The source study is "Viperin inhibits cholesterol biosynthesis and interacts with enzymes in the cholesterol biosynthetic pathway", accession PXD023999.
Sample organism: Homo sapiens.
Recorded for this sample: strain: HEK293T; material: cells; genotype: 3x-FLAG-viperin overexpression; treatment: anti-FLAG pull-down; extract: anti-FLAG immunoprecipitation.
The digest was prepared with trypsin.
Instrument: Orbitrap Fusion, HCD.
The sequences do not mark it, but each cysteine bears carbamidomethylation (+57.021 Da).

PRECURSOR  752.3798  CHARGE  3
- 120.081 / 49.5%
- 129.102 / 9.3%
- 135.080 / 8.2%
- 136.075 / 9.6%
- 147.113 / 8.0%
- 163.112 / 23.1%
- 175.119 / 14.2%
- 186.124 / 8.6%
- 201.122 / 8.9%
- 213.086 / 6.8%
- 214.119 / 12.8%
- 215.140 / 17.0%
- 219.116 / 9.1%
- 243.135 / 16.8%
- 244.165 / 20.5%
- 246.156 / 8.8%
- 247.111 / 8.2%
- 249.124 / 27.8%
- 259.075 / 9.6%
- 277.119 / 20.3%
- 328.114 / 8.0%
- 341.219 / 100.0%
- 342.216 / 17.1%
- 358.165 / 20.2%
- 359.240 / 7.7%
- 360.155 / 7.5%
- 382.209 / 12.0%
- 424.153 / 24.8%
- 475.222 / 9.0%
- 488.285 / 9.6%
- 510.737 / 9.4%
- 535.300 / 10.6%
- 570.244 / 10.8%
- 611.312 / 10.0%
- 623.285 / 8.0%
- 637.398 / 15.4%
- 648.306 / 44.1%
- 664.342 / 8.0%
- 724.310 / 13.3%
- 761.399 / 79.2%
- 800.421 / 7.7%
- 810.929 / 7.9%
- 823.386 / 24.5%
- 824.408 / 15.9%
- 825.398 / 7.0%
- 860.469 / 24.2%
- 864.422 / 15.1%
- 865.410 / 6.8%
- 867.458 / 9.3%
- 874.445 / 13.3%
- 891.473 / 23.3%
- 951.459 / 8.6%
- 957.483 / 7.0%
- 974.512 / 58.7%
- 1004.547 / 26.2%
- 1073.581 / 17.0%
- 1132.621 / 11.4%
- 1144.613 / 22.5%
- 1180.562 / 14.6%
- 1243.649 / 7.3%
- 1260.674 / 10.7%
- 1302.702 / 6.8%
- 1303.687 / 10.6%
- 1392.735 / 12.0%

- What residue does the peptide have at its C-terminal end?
  Lysine, symbol K.

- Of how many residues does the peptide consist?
  Residues: 19.

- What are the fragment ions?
  y1 +K 147.11 | y2 +P 244.17 | y3 +P 341.22 | y5 +GH 535.30 | y7++ +DL 382.21 | y8 +Q 891.47 | y9 +L 1004.55 | y10 +Q 1132.62 | y11 +Q 1260.67 | b2 +FE 277.12 | b3 +M(+15.99) 424.15 | b7 864.42 | y1-H2O 129.10 | y8-NH3 874.45 | y11-NH3 1243.65 | b3-CH4SO 360.16 | b7-CH4SO 800.42 | a2 249.12 | int(M(+15.99)VLD) 475.22 | imm F 120.08

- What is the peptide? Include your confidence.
  FEM(+15.99)VLDLMQQLQDLGHPPK
Confidence: firm

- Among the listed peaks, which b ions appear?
  b2, b3 and b7.